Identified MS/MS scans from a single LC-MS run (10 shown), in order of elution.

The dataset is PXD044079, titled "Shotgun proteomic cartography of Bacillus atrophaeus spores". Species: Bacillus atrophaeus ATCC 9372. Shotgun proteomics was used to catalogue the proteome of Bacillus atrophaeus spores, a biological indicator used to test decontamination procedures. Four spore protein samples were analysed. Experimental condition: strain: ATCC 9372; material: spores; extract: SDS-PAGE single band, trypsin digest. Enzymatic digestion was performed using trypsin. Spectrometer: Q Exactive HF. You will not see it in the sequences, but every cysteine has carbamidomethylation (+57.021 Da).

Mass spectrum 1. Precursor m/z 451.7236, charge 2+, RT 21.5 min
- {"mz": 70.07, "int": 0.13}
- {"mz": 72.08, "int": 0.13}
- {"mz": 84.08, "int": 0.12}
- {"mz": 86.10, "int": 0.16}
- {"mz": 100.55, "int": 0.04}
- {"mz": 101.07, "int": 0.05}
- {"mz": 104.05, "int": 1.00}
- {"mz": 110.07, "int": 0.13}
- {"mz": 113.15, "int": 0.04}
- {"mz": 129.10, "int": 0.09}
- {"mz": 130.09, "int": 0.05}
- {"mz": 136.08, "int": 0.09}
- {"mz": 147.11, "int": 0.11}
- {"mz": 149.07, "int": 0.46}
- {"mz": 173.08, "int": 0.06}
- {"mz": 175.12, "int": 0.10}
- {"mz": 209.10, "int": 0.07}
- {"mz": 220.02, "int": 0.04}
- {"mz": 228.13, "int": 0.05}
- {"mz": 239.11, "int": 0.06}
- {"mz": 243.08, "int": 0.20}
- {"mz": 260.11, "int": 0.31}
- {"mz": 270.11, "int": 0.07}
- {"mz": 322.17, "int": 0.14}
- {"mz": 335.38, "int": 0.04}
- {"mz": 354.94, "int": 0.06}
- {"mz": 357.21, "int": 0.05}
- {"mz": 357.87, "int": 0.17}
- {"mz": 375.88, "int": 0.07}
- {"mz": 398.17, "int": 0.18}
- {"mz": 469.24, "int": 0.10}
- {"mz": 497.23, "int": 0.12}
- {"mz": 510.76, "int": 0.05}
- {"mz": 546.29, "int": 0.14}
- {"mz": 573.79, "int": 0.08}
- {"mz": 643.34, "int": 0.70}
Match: MQPGDQVK 90%
Mods: none; Intensity explained: 66%; Order taken from the database: M1-Q2, G4-V7
Ion assignments:
mz,ion
70.07,imm. P
72.08,imm. V
84.08,imm. K-NH3
101.07,imm. Q
104.05,imm. M
129.10,y1-H2O
130.09,y1-NH3
147.11,y1
228.13,QV internal
243.08,b2-NH3
260.11,b2
270.11,PGD internal
322.17,y6 2+
357.21,y3-NH3
398.17,QPGD internal
497.23,PGDQV internal
546.29,y5
643.34,y6

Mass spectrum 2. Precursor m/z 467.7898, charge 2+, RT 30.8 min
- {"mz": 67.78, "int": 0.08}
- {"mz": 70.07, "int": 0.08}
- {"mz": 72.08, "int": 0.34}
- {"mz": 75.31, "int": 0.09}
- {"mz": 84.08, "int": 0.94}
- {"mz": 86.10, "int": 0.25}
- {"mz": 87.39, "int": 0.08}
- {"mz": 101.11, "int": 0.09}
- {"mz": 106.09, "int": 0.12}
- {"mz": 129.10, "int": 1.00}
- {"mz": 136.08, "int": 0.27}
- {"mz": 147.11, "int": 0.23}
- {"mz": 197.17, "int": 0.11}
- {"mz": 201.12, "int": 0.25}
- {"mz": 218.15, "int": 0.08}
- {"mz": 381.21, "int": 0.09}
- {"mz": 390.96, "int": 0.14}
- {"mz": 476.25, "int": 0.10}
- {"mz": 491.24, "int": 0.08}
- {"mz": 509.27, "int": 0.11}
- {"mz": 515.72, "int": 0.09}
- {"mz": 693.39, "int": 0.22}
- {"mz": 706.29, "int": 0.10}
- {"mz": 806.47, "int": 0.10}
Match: KIAIQYAK 99%
Mods: none; Intensity explained: 72%; Order taken from the database: K1-I2, A3-I4
Ion assignments:
mz,ion
84.08,imm. K-NH3
86.10,imm. L/I
101.11,a1
129.10,y1-H2O
136.08,imm. Y
147.11,y1
201.12,y2-NH3
218.15,y2
381.21,y3
476.25,AIQY internal
509.27,y4
693.39,y6

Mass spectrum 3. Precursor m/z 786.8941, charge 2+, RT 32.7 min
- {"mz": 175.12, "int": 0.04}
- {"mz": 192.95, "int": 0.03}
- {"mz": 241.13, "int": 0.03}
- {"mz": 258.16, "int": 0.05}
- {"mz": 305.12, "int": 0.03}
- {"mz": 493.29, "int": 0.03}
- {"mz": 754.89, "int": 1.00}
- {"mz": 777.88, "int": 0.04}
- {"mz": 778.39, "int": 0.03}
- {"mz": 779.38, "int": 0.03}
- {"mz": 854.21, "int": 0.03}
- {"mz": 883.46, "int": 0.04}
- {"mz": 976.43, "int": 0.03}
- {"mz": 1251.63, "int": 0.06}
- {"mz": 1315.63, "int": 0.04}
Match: TRPIESQAPGVM[Oxidation]DR 90%
Mods: oxidation on M12; Intensity explained: 87%; Order taken from the database: T1-R2, P3-A8, P9-D13
Ion assignments:
mz,ion
175.12,y1
241.13,b2-NH3
258.16,b2
754.89,prec-CH4SO 2+
777.88,prec-H2O 2+
883.46,b8
1251.63,y12-CH4SO
1315.63,y12

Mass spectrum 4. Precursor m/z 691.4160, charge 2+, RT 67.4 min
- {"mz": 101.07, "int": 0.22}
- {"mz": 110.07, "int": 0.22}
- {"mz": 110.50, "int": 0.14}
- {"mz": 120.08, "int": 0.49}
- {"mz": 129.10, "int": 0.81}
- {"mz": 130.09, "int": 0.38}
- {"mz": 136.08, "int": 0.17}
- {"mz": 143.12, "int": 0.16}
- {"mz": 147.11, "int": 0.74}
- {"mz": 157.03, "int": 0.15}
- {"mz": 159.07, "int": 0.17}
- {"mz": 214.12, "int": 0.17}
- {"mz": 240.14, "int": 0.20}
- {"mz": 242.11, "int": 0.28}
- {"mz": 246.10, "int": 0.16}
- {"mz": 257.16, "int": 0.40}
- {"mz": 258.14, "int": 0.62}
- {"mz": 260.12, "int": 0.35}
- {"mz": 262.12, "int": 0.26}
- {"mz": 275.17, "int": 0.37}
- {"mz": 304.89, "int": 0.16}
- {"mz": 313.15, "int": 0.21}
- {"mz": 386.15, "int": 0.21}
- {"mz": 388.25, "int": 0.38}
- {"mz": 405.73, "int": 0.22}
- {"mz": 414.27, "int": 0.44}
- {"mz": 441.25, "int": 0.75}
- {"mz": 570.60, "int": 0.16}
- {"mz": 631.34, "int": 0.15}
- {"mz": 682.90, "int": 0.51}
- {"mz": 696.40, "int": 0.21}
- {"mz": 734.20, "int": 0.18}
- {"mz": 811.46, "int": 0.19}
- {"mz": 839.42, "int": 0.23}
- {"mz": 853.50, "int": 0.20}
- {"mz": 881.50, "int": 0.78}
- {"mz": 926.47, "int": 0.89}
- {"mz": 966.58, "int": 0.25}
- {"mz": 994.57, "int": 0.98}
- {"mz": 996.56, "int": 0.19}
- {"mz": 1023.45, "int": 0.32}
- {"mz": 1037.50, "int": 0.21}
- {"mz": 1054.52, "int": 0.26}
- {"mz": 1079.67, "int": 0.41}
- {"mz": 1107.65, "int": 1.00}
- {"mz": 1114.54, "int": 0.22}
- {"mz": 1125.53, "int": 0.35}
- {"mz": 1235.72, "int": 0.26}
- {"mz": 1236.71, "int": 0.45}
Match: RINQLANALLQK 90%
Mods: none; Intensity explained: 54%; Order taken from the database: R1-N7
Ion assignments:
mz,ion
101.07,imm. Q
129.10,y1-H2O
130.09,y1-NH3
147.11,y1
257.16,y2-H2O
258.14,y2-NH3
275.17,y2
388.25,y3
405.73,b7 2+
441.25,b8 2+
682.90,prec-NH3 2+
853.50,a8
881.50,b8
966.58,a9
994.57,b9
1079.67,a10
1107.65,b10
1235.72,b11

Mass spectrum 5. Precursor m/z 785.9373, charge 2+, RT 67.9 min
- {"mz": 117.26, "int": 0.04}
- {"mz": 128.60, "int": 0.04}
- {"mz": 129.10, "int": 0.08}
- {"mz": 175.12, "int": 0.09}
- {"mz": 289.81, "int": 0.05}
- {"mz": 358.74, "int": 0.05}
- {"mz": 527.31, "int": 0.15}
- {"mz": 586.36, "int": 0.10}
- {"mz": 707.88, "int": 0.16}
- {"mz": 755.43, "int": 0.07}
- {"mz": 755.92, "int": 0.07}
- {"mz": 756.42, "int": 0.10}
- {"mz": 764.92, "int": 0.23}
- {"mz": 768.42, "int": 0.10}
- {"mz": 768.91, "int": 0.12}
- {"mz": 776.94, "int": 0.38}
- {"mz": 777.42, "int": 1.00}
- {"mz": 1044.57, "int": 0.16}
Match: RRVDELSEALNLR 90%
Mods: none; Intensity explained: 55%; Order taken from the database: R2-D4, E5-E8, A9-L12
Ion assignments:
mz,ion
175.12,y1
527.31,b4
586.36,y5
707.88,y12 2+
777.42,prec-NH3 2+
1044.57,y9

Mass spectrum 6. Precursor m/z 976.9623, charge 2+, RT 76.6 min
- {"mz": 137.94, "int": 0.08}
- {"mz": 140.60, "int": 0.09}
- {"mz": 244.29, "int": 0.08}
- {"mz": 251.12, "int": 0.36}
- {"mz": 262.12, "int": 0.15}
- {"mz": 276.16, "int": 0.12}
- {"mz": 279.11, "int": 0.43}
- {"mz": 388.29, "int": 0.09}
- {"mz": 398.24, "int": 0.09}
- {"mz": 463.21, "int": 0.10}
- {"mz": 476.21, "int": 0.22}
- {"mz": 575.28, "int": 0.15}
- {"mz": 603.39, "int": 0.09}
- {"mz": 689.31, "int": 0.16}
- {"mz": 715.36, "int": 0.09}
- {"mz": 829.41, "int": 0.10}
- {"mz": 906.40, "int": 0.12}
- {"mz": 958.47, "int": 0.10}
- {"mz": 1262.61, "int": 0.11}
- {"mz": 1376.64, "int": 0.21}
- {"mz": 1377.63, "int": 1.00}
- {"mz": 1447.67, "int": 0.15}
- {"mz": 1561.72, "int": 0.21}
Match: MFINADDGTEENVEKLK 90%
Mods: none; Intensity explained: 34%; Order taken from the database: M1-F2, D6-E14, K15-K17
Ion assignments:
mz,ion
251.12,a2
279.11,b2
388.29,y3
1376.64,y12
1447.67,y13
1561.72,y14

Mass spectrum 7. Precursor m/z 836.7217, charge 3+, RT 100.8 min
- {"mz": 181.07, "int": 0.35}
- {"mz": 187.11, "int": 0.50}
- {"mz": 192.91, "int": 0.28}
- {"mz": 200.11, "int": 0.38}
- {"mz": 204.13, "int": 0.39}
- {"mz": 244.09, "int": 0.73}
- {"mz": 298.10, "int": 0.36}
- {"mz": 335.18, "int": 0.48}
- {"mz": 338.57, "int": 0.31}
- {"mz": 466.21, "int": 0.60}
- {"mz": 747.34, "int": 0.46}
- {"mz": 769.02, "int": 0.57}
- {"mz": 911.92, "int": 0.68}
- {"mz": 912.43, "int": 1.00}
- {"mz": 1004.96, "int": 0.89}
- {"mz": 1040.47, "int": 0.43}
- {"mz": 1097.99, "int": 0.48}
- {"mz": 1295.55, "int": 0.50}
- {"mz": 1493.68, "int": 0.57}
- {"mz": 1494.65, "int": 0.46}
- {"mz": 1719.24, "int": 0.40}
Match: SVQDAGQTEVAQDTAHYIQMMGK 90%
Mods: none; Intensity explained: 50%; Order taken from the database: S1-V2, Q3-Q7, T8-V10, A11-Q19, G22-K23
Ion assignments:
mz,ion
187.11,b2
204.13,y2
244.09,DAG internal
335.18,y3
466.21,y4
747.34,y13 2+
911.92,y16 2+
912.43,y16 2+ iso1
1493.68,y13

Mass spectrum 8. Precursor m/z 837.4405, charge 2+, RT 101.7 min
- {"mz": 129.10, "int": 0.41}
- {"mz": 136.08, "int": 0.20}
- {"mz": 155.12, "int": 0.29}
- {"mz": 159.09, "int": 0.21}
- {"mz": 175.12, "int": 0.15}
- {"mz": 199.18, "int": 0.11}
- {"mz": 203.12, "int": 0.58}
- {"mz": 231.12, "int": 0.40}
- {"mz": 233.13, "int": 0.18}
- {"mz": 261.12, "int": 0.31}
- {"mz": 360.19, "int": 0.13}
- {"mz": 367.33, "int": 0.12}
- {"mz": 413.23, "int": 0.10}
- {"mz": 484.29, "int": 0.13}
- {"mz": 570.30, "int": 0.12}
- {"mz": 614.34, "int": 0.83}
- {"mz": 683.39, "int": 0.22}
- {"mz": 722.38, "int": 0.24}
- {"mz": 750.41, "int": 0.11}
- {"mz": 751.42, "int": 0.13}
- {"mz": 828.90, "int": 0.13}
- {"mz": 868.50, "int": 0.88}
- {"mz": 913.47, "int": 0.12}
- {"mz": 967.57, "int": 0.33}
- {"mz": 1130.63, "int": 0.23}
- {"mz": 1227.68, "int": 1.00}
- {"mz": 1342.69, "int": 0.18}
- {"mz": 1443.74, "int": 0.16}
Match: VMTDPYVGKLTFFR 99%
Mods: none; Intensity explained: 76%; Order taken from the database: V1-M2, T3-D4, G8-K9, T11-F13
Ion assignments:
mz,ion
136.08,imm. Y
175.12,y1
203.12,a2
231.12,b2
233.13,PY-CO internal
261.12,PY internal
360.19,PYV internal
484.29,y8 2+
570.30,y4
614.34,y10 2+
683.39,y5
722.38,y12 2+
868.50,y7
967.57,y8
1130.63,y9
1227.68,y10
1443.74,y12

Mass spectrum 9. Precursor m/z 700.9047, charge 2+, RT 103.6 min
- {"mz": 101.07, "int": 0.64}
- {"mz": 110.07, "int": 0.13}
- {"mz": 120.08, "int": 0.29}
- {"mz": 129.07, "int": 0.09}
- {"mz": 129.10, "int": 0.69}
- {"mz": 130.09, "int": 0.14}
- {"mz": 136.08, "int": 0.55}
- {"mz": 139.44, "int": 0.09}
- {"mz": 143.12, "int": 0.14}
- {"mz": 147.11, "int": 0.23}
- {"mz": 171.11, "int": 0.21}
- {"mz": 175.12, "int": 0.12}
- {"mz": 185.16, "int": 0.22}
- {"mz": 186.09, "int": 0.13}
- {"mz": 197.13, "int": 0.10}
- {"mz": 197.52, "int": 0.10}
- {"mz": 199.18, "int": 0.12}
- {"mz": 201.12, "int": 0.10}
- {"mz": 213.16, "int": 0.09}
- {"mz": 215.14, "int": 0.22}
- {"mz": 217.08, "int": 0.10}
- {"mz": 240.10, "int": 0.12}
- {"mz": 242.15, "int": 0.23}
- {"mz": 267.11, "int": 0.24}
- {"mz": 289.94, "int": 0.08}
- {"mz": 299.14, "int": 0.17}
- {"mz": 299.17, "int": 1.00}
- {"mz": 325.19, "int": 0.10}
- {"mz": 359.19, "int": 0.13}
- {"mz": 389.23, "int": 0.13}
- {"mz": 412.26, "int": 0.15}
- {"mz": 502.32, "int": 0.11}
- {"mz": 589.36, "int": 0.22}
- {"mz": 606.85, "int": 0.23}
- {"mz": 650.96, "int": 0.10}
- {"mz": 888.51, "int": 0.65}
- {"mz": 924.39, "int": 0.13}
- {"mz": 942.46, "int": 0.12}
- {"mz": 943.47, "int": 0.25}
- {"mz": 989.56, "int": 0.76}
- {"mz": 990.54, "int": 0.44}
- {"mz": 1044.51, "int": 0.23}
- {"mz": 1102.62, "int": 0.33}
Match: LGQLTGELSLIEK 99%
Mods: none; Intensity explained: 61%; Order taken from the database: L1-G2, G6-L8, I11-E12
Ion assignments:
mz,ion
101.07,imm. Q
129.10,y1-H2O
130.09,y1-NH3
143.12,a2
147.11,y1
171.11,b2
186.09,GQ internal
197.13,LT-H2O internal
201.12,LS internal
215.14,LT internal
242.15,QL internal
299.17,b3
389.23,y3
412.26,b4
502.32,y4
589.36,y5
606.85,y11-H2O 2+
888.51,y8
989.56,y9
1102.62,y10

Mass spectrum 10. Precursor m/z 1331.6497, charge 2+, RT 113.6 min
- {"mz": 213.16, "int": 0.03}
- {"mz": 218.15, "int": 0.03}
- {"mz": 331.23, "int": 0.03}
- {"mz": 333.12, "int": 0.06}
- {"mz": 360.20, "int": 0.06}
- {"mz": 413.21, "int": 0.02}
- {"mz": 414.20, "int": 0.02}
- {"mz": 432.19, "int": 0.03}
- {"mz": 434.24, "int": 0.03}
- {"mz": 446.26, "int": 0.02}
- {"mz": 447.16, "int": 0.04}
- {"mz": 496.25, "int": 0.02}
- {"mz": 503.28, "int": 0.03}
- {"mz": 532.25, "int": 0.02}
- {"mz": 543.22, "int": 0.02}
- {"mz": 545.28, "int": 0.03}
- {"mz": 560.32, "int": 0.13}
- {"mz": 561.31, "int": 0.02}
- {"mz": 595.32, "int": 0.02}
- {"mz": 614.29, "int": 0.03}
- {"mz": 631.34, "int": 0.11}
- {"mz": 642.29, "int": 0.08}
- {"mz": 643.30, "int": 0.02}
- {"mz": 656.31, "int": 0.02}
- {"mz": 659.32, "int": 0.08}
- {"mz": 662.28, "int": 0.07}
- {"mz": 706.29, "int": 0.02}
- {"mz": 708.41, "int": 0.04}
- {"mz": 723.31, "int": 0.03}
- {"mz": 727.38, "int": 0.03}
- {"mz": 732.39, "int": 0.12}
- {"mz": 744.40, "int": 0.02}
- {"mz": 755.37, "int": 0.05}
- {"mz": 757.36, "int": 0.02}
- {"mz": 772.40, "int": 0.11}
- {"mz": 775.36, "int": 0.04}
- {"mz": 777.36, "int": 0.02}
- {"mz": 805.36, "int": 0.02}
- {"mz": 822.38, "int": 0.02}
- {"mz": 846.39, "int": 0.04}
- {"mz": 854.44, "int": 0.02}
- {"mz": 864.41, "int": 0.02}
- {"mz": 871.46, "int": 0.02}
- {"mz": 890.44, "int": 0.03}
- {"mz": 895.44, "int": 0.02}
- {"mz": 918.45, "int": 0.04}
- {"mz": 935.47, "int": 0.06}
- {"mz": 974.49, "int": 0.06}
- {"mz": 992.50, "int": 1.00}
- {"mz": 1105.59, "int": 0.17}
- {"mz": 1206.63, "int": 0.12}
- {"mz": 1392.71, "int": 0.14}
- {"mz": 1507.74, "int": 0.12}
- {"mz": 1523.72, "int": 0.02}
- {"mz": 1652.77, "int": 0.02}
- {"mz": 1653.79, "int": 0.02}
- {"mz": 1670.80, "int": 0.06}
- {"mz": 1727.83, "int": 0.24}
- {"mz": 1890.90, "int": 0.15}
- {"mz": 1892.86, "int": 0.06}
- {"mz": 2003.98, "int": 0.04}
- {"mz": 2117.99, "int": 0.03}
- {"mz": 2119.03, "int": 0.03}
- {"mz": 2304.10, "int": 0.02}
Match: IVM[Oxidation]GQNLYGYDWTLPYTAGGDLAK 99%
Mods: oxidation on M3; Intensity explained: 54%; Order taken from the database: I1-V2, G4-Q5, G9-Y10, A18-G19, A23-K24
Ion assignments:
mz,ion
213.16,b2
218.15,y2
331.23,y3
333.12,M[Oxidation]GQ internal
360.20,b3
413.21,GQNL internal
432.19,VM[Oxidation]GQ internal
446.26,y4
447.16,M[Oxidation]GQN internal
503.28,y5
545.28,b5
595.32,b6-CH4SO
631.34,y7
642.29,b6-NH3
659.32,b6
732.39,y8
755.37,b7-NH3
772.40,b7
864.41,y16 2+
871.46,b8-CH4SO
895.44,y9
918.45,b8-NH3
935.47,b8
974.49,b9-H2O
1105.59,y11
1206.63,y12
1392.71,y13
1507.74,y14
1652.77,b14-H2O
1670.80,b14
1727.83,y16
1890.90,y17
2003.98,y18
2117.99,y19